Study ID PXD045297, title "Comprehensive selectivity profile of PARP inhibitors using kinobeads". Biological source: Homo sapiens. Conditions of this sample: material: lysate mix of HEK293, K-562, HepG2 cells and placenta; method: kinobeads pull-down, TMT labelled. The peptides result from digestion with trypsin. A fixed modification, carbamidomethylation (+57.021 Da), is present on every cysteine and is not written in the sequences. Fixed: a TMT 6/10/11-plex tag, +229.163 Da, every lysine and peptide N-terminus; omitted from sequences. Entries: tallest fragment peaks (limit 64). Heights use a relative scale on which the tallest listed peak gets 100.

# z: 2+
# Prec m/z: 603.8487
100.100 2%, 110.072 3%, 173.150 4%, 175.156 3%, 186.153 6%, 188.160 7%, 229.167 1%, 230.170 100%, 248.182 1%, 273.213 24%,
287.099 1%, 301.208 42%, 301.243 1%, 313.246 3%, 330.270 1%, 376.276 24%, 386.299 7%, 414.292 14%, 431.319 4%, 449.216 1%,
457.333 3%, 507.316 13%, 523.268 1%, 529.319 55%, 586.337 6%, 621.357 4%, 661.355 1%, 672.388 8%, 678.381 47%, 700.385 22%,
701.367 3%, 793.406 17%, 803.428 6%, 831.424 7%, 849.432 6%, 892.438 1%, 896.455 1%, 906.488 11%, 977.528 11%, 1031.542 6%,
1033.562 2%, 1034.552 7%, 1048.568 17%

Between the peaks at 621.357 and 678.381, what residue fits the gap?
The match is glycine (G): gap 57.024, residue mass 57.021.

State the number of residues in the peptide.
7 residues in total.

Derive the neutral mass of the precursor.
The m/z less the proton mass (1.00728), all multiplied by 2, is 1205.683 Da.

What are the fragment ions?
{"376.276": "y1 +K", "507.316": "y2 +M", "621.357": "y3 +N", "678.381": "y4 +G", "793.406": "y5 +D", "906.488": "y6 +L", "301.208": "b1 +A", "414.292": "b2 +L", "529.319": "b3 +D", "586.337": "b4 +G", "700.385": "b5 +N", "831.424": "b6 +M", "661.355": "y4-NH3", "273.213": "a1", "386.299": "a2", "672.388": "a5", "803.428": "a6", "287.099": "int(DGN)", "230.170": "intact tag"}

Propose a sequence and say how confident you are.
1. ALDGNMK - near certain

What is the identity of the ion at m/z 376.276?
The signal at m/z 376.276 is annotated y1: the last residue (K), charge 1+.